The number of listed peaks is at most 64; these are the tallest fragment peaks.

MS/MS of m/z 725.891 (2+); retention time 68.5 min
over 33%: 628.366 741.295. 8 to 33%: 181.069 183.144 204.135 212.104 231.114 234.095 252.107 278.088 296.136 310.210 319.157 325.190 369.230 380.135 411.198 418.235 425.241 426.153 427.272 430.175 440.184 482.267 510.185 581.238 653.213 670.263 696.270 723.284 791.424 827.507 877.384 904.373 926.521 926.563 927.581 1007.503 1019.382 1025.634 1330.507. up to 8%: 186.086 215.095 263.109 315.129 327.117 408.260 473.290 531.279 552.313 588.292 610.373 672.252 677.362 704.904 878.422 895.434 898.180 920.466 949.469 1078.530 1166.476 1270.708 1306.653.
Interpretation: (carb)-HNMVVISPILER, 40%
Observed mass: 1449.767 Da
Fragment assignments:
y7+	827.507
y8+	926.563
y9+	1025.634
y11+	1270.708
b1+	181.069
b3+	426.153
b2-NH3+	278.088

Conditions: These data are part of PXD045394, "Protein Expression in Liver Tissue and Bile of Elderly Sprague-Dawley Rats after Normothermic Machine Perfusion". The sample was obtained from Rattus norvegicus. Liver tissue homogenized and lyophilized; bile after 6 h perfusion; FASP digestion and desalting; nanoHPLC (UltiMate 3000) coupled to ESI-QTOF Impact II; ProteinScape label-free quantification, emPAI for bile. Recorded for this sample: strain: Sprague-Dawley; material: liver tissue. Enzymatic digestion was performed using trypsin. The data come from impact II.